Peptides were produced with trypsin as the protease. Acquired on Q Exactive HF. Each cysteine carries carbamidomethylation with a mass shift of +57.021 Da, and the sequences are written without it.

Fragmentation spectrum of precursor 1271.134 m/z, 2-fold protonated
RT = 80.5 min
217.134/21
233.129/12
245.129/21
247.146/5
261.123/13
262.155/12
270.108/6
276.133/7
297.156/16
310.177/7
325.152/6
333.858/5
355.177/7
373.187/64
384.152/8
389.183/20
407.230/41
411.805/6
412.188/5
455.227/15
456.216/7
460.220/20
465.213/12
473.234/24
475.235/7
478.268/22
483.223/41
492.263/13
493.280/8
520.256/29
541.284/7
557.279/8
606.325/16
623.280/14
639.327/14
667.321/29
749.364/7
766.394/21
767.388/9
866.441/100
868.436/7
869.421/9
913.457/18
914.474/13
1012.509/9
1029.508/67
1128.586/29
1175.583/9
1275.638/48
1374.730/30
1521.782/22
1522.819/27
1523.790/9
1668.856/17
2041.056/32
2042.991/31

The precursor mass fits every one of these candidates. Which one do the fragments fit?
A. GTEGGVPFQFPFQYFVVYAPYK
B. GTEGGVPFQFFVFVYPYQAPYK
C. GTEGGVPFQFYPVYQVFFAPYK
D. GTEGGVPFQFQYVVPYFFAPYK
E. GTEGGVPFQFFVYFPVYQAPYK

B
Totals of matched b and y ions: 6 for A, 12 for B, 6 for C, 6 for D and 9 for E.

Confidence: 0.99
Explained peaks: {"866.441": "y7", "1029.508": "y8", "373.187": "PFQ internal", "1275.638": "y10", "407.230": "y3", "483.223": "b6-18", "2041.056": "y16", "1374.730": "y11", "520.256": "PFQF internal", "1128.586": "y9", "478.268": "y4", "1521.782": "y12", "766.394": "PFQFFV internal", "245.129": "PF internal", "217.134": "PF-28 internal", "389.183": "PYQ internal", "460.220": "PYQA internal", "1668.856": "y13", "606.325": "y5", "297.156": "QAP internal", "261.123": "YP internal", "233.129": "YP-28 internal", "1012.509": "y16-17^2", "493.280": "FVFV internal", "384.152": "b5-18", "541.284": "FFVF internal", "276.133": "FQ internal", "310.177": "y2", "270.108": "b3-18", "247.146": "FV internal"}